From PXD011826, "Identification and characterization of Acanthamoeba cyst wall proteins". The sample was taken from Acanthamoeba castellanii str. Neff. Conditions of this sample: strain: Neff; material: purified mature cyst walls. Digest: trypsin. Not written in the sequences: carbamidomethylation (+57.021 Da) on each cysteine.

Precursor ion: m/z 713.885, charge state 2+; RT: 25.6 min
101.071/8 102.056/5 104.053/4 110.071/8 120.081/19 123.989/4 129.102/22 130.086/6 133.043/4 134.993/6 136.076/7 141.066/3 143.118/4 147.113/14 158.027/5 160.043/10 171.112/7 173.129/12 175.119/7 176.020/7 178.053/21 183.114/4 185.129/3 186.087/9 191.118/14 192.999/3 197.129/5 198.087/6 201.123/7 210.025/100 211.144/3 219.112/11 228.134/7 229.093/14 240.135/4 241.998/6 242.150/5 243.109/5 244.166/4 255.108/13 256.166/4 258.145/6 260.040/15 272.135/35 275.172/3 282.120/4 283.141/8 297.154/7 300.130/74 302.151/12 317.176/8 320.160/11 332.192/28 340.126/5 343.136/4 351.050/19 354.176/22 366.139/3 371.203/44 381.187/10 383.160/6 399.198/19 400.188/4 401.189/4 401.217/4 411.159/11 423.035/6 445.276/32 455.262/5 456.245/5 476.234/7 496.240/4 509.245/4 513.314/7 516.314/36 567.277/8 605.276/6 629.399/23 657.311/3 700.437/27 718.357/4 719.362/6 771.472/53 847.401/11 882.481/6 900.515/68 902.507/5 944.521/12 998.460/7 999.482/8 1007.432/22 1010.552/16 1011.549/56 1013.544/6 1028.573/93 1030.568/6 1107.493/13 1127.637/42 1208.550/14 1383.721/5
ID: GGGGAVQEAALALGQK (99%)
Molecular formula: C60H103N19O21 | Organism: Acanthamoeba castellanii
Assignments: 101.071 [imm. Q]; 102.056 [imm. E]; 129.102 [y(1)-18]; 130.086 [y(1)-17]; 143.118 [int. AV-28]; 147.113 [y(1)]; 171.112 [int. AV]; 185.129 [int. AL]; 186.087 [int. GQ]; 228.134 [int. VQ]; 229.093 [b(4)]; 242.150 [int. ALG]; 243.109 [int. GGGA]; 256.166 [int. AAL]; 258.145 [y(2)-17]; 272.135 [a(5)]; 275.172 [y(2)]; 282.120 [b(5)-18]; 300.130 [b(5)]; 332.192 [y(3)]; 371.203 [a(6)]; 381.187 [b(6)-18]; 399.198 [b(6)]; 445.276 [y(4)]; 509.245 [b(7)-18]; 516.314 [y(5)]; 629.399 [y(6)]; 700.437 [y(7)]; 771.472 [y(8)]; 900.515 [y(9)]; 1011.549 [y(10)-17]; 1028.573 [y(10)]; 1127.637 [y(11)]